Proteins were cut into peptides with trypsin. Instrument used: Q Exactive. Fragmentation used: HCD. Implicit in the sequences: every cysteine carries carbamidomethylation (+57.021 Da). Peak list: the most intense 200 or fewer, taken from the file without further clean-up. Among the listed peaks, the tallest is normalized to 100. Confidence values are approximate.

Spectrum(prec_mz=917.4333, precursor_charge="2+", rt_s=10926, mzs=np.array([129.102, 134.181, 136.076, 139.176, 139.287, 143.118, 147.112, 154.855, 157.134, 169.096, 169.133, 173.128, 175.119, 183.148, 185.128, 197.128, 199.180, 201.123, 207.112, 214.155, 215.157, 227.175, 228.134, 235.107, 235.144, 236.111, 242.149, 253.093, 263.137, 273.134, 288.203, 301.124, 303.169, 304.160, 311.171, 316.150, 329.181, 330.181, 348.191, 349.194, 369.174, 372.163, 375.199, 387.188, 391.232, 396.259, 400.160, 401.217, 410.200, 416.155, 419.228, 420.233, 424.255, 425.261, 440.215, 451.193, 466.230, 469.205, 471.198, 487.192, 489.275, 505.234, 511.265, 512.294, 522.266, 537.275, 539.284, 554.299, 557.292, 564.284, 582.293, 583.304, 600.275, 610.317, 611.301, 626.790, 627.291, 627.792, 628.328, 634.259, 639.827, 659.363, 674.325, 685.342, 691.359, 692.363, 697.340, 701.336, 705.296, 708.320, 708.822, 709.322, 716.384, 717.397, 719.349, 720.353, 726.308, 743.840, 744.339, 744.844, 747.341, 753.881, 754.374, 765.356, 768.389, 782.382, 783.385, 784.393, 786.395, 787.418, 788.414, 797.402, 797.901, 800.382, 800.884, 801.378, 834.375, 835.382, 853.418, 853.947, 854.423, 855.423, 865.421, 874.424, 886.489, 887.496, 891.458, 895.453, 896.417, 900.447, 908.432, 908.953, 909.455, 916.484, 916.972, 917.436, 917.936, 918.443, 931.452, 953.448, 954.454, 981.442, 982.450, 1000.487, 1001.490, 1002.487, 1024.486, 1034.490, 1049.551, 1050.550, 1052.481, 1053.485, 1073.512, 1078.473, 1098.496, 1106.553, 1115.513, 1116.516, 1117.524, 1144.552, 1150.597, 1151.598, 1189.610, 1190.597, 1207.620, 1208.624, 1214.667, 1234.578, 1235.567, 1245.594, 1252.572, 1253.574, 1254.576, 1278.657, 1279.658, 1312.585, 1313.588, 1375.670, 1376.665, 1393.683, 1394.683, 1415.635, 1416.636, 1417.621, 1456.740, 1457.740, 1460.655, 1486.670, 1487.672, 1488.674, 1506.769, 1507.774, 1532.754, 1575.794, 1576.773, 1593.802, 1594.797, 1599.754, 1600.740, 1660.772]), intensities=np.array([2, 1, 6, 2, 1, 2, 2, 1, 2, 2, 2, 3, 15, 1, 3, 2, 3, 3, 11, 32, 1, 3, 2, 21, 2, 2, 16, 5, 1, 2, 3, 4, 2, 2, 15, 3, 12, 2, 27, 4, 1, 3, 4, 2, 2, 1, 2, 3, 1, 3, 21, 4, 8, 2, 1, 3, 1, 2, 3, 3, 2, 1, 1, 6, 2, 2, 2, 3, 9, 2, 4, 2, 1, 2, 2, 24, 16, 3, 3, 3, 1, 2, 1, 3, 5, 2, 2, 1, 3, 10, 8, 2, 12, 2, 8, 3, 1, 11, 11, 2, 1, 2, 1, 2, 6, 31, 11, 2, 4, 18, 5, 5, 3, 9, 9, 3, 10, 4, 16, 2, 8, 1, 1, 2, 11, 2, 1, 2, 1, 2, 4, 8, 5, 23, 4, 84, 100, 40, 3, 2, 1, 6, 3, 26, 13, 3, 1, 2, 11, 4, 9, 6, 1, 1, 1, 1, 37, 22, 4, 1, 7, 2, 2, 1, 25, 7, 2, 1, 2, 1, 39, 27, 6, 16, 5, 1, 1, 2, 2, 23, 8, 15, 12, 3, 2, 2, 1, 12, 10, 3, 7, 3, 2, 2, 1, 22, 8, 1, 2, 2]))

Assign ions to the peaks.
136.076 -> imm. Y, 157.134 -> int. IA-CO, 169.096 -> int. AP, 175.119 -> y1, 185.128 -> int. IA, 207.112 -> a2, 235.107 -> b2, 236.111 -> b2 isotope, 253.093 -> int. HD, 304.160 -> y2, 348.191 -> b3, 349.194 -> b3 isotope, 372.163 -> int. AYH, 375.199 -> y3, 391.232 -> a4, 400.160 -> int. HDF, 401.217 -> b4-H2O, 416.155 -> int. YHD, 419.228 -> b4, 420.233 -> b4 isotope, 471.198 -> int. HDFA, 487.192 -> int. AYHD, 505.234 -> y4-NH3, 522.266 -> y4, 554.299 -> a5, 564.284 -> b5-H2O, 582.293 -> b5, 626.790 -> y10^2, 627.291 -> y10^2 isotope, 627.792 -> y10^2 2nd isotope, 691.359 -> a6, 692.363 -> a6 isotope, 701.336 -> b6-H2O, 708.320 -> y11^2, 708.822 -> y11^2 isotope, 709.322 -> y11^2 2nd isotope, 719.349 -> b6, 720.353 -> b6 isotope, 743.840 -> y12^2, 744.339 -> y12^2 isotope, 744.844 -> y12^2 2nd isotope, 765.356 -> y6-NH3, 782.382 -> y6, 783.385 -> y6 isotope, 784.393 -> y6 2nd isotope, 800.382 -> y13^2, 800.884 -> y13^2 isotope, 801.378 -> y13^2 2nd isotope, 834.375 -> b7, 835.382 -> b7 isotope, 853.418 -> y7, 854.423 -> y7 isotope, 855.423 -> y7 2nd isotope, 908.432 -> precursor-H2O^2, 917.436 -> precursor^2, 917.936 -> precursor^2 isotope, 918.443 -> precursor^2 2nd isotope, 953.448 -> a8, 954.454 -> a8 isotope, 981.442 -> b8, 982.450 -> b8 isotope, 1000.487 -> y8, 1001.490 -> y8 isotope, 1002.487 -> y8 2nd isotope, 1024.486 -> a9, 1052.481 -> b9, 1053.485 -> b9 isotope, 1098.496 -> y9-NH3, 1115.513 -> y9, 1116.516 -> y9 isotope, 1117.524 -> y9 2nd isotope, 1252.572 -> y10, 1253.574 -> y10 isotope, 1254.576 -> y10 2nd isotope, 1312.585 -> b11, 1313.588 -> b11 isotope, 1415.635 -> y11, 1416.636 -> y11 isotope, 1486.670 -> y12, 1487.672 -> y12 isotope, 1488.674 -> y12 2nd isotope, 1599.754 -> y13

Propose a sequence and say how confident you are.
SFIAYHDFAPYFAER
Match confidence: 0.99

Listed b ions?
b2, b3, b4, b5, b6, b7, b8, b9 and b11.